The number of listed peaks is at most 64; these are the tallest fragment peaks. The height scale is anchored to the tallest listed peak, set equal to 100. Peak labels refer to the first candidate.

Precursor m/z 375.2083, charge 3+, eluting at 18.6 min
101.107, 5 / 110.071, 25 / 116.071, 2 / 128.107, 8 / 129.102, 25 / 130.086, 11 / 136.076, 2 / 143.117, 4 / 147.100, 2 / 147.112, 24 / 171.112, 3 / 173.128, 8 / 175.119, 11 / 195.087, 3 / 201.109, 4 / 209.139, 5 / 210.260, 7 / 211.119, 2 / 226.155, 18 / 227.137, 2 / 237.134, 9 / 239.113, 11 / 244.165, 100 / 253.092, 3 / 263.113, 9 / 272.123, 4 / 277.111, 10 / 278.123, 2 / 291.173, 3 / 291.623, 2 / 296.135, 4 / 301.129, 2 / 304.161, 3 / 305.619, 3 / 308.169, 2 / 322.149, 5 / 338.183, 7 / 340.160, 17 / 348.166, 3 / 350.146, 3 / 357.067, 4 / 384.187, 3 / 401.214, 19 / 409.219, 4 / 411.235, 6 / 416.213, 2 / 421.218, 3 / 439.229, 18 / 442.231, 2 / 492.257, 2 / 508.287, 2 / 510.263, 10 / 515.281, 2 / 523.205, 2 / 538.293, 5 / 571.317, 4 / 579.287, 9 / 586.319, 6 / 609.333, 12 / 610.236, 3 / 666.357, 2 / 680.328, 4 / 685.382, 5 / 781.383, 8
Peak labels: immonium K = 101.107, immonium H = 110.071, y1-H2O = 129.102, y1-NH3 = 130.086, int. VA-CO = 143.117, y1 = 147.112, int. VA = 171.112, a2 = 173.128, int. HV-CO = 209.139, int. TH-CO = 211.119, y2-H2O = 226.155, y2-NH3 = 227.137, int. HV = 237.134, int. TH = 239.113, y2 = 244.165, int. VGD = 272.123, int. HVA = 308.169, int. TTH-H2O = 322.149, int. THV = 338.183, int. TTH = 340.160, int. THVA = 409.219, a4 = 411.235, y4 = 416.213, b4-H2O = 421.218, b4 = 439.229, y5 = 515.281, b5 = 538.293, y6 = 586.319, b6 = 609.333, y7 = 685.382
Best candidate: VTTHVAVGDPK, 99%
Modified residues: none
Precursor mass error: -0.2 ppm
Intensity explained: 69%
Bond coverage: 6 of 10
Neutral mass: 1122.603 Da

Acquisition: For digestion, trypsin was used. Spectrometer: Q Exactive HF.